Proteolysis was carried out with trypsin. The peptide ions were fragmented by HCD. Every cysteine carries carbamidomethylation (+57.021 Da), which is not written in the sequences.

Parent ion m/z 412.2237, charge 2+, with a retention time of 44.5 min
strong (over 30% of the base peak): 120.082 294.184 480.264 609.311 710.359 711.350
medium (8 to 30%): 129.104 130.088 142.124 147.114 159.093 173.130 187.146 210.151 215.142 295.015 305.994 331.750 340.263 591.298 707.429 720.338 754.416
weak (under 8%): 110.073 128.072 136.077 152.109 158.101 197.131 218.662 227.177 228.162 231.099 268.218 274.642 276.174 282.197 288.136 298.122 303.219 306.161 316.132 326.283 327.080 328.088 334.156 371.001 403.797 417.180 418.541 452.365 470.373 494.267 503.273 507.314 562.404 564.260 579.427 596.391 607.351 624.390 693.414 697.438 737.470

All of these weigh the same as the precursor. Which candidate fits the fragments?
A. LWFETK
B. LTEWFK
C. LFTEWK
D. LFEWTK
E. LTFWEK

Selected: B, LTEWFK. Matched b and y ions stand at 2 for A, 6 for B, 2 for C, 2 for D and 4 for E.

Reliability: 99%
Fragment annotation: 120.082 (imm. F), 129.104 (y1-H2O), 130.088 (y1-NH3), 147.114 (y1), 159.093 (imm. W), 187.146 (a2), 197.131 (b2-H2O), 215.142 (b2), 231.099 (internal-TE), 276.174 (y2-H2O), 288.136 (internal-EW-CO), 294.184 (y2), 298.122 (internal-EW-H2O), 306.161 (internal-WF-CO), 316.132 (internal-EW), 334.156 (internal-WF), 417.180 (internal-TEW), 480.264 (y3), 591.298 (y4-H2O), 609.311 (y4), 710.359 (y5)